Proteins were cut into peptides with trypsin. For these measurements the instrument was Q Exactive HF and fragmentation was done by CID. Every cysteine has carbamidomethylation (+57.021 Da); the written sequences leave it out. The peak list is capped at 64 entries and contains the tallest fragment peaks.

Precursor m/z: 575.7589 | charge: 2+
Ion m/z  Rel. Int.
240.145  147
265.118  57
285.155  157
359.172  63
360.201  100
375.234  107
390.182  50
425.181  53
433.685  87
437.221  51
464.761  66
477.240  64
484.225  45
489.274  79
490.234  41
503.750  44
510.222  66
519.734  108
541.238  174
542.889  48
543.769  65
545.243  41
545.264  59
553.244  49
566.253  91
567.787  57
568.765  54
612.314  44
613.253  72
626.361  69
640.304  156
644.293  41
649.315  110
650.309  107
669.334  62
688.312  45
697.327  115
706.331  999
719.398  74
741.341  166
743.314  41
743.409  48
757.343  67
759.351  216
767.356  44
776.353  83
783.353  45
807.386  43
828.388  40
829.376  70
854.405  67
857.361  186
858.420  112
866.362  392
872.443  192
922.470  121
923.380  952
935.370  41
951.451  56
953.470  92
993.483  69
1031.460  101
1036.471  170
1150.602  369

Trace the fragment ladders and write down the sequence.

Precursor (2+) at m/z 575.7589: neutral mass 1149.503 Da.

Start at 19.018 (water plus a proton) and follow the y series from the C-terminus:
y(n) 375.234: +356.216 = unidentified residues
y(n) 489.274: +114.040 = N
y(n) 649.315: +160.041 = C(+57.02)
y(n) 706.331: +57.016 = G
y(n) 866.362: +160.031 = C(+57.02)
y(n) 923.380: +57.018 = G
y(n) 1036.471: +113.091 = L/I
Whole peptide (MH+) minus the last y ion: 114.04 = a gap consistent with N, or G + G

Together the steps give {114.04}LGCGCN{356.216}, with each open stretch written as its mass. Read L as L or I.

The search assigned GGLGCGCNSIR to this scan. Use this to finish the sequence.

Gap 114.04 -> GG (114.043)
Gap 356.216 -> SIR (356.217)
Total: 1149.502 Da calculated, 1149.503 Da from the precursor.

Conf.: very strong, 99%
Peak labels:
  285.155 b4
  375.234 y3
  433.685 y7^2
  489.274 y4
  510.222 y9-NH3^2
  649.315 y5
  688.312 y6-H2O
  706.331 y6
  866.362 y7
  923.380 y8
  1036.471 y9